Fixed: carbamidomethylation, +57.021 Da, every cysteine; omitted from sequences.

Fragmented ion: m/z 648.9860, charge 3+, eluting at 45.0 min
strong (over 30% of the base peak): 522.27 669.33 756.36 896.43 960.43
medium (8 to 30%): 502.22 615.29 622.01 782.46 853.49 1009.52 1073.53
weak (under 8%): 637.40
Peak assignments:
mz,ion
502.22,b_5
522.27,y_4
615.29,b_6
669.33,y_5
756.36,y_6
896.43,y_8-CH4SO
960.43,y_8
1073.53,y_9
Candidates, best first:
- ASDLDIASVLGM(+15.99)SFPSYR - probable, 90%
Elemental formula: C85H133N21O29S
Precursor mass error: +3.2 ppm
Explained intensity: 85%
Backbone bonds with an ion: 7 of 17
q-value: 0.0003
Precursor neutral mass: 1943.936 Da

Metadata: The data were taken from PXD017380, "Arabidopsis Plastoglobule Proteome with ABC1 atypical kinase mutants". The sample is from Arabidopsis thaliana. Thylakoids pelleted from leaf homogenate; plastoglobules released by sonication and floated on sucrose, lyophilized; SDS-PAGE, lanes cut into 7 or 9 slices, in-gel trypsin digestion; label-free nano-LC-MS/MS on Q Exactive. Experimental condition: strain: Col-0; time: 2.5 weeks growth; medium: soil, 16 hour photoperiod. Enzyme: trypsin. MS instrument: Q Exactive.